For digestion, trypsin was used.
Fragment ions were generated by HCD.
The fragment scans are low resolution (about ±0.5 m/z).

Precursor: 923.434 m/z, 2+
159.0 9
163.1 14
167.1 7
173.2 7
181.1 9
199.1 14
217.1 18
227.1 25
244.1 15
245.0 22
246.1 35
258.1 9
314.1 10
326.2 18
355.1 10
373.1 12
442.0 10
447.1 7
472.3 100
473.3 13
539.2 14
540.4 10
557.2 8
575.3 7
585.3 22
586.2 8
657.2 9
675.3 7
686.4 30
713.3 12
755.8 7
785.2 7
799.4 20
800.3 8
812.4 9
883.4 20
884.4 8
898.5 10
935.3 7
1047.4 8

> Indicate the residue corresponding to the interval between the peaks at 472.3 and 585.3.
A gap of 113.0 fits leucine or isoleucine (L/I), residue mass 113.1.

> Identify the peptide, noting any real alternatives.
DEQDSEDEVLTLPEVK (prob. 99%)

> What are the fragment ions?
217.1 = a2, 227.1 = b2-H2O, 245.0 = b2, 246.1 = y2, 355.1 = b3-H2O, 373.1 = b3, 472.3 = y4, 473.3 = y4 13C, 557.2 = b5-H2O, 575.3 = b5, 585.3 = y5, 586.2 = y5 13C, 686.4 = y6, 799.4 = y7, 800.3 = y7 13C, 898.5 = y8, 1047.4 = b9

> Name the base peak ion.
Assignment for m/z 472.3: y4, i.e. the last 4 residues (PEVK), charge 1+.

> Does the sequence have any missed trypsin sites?
It has none.

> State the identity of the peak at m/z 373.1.
m/z 373.1 is labelled b3, which refers to the first 3 residues (DEQ), charge 1+.